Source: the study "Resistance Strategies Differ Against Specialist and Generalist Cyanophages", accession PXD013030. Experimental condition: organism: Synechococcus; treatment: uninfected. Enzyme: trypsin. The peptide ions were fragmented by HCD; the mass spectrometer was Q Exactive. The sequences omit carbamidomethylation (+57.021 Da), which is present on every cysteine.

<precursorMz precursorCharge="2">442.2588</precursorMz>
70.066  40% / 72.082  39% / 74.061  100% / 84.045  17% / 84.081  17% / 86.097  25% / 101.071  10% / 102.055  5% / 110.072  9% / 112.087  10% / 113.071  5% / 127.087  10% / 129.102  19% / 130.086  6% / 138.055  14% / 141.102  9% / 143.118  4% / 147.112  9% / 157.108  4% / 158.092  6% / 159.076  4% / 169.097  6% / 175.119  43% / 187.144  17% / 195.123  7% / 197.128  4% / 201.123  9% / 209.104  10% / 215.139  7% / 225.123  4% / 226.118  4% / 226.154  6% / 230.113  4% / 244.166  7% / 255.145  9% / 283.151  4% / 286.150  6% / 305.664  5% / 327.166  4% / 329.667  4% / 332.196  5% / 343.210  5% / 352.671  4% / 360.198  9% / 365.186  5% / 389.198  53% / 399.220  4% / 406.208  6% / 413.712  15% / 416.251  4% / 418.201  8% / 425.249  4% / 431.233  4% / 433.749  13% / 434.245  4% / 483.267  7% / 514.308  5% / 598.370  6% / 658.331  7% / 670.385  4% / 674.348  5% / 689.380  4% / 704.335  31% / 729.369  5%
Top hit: REPVVQR
Assignment confidence: possible, 60%
Close rivals: none
Ion assignments:
70.066  40% [imm P] / 72.082  39% [imm V] / 74.061  100% [unassigned] / 84.045  17% [imm E-H2O] / 84.081  17% [unassigned] / 86.097  25% [unassigned] / 101.071  10% [imm Q] / 102.055  5% [imm E] / 110.072  9% [unassigned] / 112.087  10% [imm R-NH3] / 113.071  5% [unassigned] / 127.087  10% [unassigned] / 129.102  19% [unassigned] / 130.086  6% [unassigned] / 138.055  14% [unassigned] / 141.102  9% [unassigned] / 143.118  4% [unassigned] / 147.112  9% [unassigned] / 157.108  4% [y1-H2O+] / 158.092  6% [y1-NH3+] / 159.076  4% [unassigned] / 169.097  6% [unassigned] / 175.119  43% [y1+] / 187.144  17% [unassigned] / 195.123  7% [unassigned] / 197.128  4% [unassigned] / 201.123  9% [unassigned] / 209.104  10% [unassigned] / 215.139  7% [unassigned] / 225.123  4% [unassigned] / 226.118  4% [unassigned] / 226.154  6% [unassigned] / 230.113  4% [unassigned] / 244.166  7% [unassigned] / 255.145  9% [unassigned] / 283.151  4% [unassigned] / 286.150  6% [b2+] / 305.664  5% [unassigned] / 327.166  4% [unassigned] / 329.667  4% [unassigned] / 332.196  5% [unassigned] / 343.210  5% [unassigned] / 352.671  4% [unassigned] / 360.198  9% [unassigned] / 365.186  5% [unassigned] / 389.198  53% [unassigned] / 399.220  4% [unassigned] / 406.208  6% [unassigned] / 413.712  15% [unassigned] / 416.251  4% [unassigned] / 418.201  8% [unassigned] / 425.249  4% [unassigned] / 431.233  4% [unassigned] / 433.749  13% [precursor-NH3++] / 434.245  4% [unassigned] / 483.267  7% [unassigned] / 514.308  5% [unassigned] / 598.370  6% [y5+] / 658.331  7% [unassigned] / 670.385  4% [unassigned] / 674.348  5% [unassigned] / 689.380  4% [unassigned] / 704.335  31% [unassigned] / 729.369  5% [unassigned]